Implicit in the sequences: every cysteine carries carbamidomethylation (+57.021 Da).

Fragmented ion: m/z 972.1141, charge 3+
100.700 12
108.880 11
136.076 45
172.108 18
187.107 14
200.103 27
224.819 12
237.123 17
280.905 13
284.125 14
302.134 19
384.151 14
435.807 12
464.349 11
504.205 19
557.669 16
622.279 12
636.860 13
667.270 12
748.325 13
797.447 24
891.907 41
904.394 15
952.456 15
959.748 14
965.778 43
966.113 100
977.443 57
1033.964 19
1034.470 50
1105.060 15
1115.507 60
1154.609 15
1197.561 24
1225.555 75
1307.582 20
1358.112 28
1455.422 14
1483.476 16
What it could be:
* QATYGYYLGNPAEFHDSSDHHTFKK via the M+1 peak, 90%
Monoisotopic mass: 2912.3154 Da | Intensity explained: 57% | Backbone bonds with an ion: 6 of 24 | Protein: Reticulocalbin-1 (RCN1, Q15293)
Annotation:
136.076	Y immonium
172.108	a2
200.103	b2
284.125	b3-NH3
384.151	internal-YGY
504.205	b5-NH3
667.270	b6-NH3
797.447	y6
891.907	y15++
965.778	parent-H2O+++
966.113	parent-NH3+++
977.443	y17++
1115.507	y19++
1225.555	y21++

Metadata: Organism(s): Homo sapiens. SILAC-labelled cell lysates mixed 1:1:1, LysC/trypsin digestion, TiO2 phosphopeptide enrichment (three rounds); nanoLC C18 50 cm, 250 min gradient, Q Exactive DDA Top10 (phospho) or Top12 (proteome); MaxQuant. Enzyme: trypsin. Fragmentation | HCD.